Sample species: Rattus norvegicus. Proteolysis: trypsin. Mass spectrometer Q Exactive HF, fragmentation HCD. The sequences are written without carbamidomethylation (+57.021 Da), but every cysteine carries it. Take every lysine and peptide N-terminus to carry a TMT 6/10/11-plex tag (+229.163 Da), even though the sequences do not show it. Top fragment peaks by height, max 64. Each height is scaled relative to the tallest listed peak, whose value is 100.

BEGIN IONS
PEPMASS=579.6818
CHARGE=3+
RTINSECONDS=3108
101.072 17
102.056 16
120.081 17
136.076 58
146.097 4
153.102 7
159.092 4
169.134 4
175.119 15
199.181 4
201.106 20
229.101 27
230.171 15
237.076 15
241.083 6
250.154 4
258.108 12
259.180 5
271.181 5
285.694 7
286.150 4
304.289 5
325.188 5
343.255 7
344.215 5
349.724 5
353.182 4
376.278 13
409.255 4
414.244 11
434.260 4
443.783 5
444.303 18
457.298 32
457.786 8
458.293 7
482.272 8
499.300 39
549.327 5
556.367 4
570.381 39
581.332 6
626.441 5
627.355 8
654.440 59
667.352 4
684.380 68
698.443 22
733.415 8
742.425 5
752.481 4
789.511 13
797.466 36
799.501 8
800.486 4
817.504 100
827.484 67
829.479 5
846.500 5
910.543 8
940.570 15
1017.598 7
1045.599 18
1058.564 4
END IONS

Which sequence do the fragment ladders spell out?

Precursor m/z 579.6818, charge 3+, neutral mass 1736.024 Da.

The y series is read from the C-terminus and starts from water plus a proton (19.018):
y1 175.119: +156.101 = R
y(n) 499.300: +324.181 = a stretch that the mass alone does not identify
y(n) 627.355: +128.055 = Q
y(n) 684.380: +57.025 = G
y(n) 797.466: +113.086 = L/I
y(n) 910.543: +113.077 = L/I
Last y ion to MH+: 826.49 = a stretch that the mass alone does not identify

b ions: N-terminus first, starting mass one proton (1.007):
b1 344.215: +343.208 = N with the terminal +229.16
b2 457.298: +113.083 = L/I
b3 570.381: +113.083 = L/I
b4 698.443: +128.062 = Q
b5 827.484: +129.041 = E
b6 940.570: +113.086 = L/I

These singly charged ions give only part of the sequence: NLLQELLGQ[324.181]R. Any L could be I.

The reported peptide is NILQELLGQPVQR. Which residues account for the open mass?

324.181 Da is PVQ, whose residues add up to 324.180.
Peptide mass: 1736.015 Da (calculated).

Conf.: confident, 99%
What each peak is:
mz,ion
684.380,y6
827.484,b5
570.381,b3
499.300,y4
797.466,y7
457.298,b2
698.443,b4
101.072,Q immonium
102.056,E immonium
940.570,b6
230.171,intact tag
175.119,y1
627.355,y5
910.543,y8
482.272,y4-NH3
344.215,b1
325.188,QPV internal
250.154,y4++
286.150,y2-NH3
667.352,y6-NH3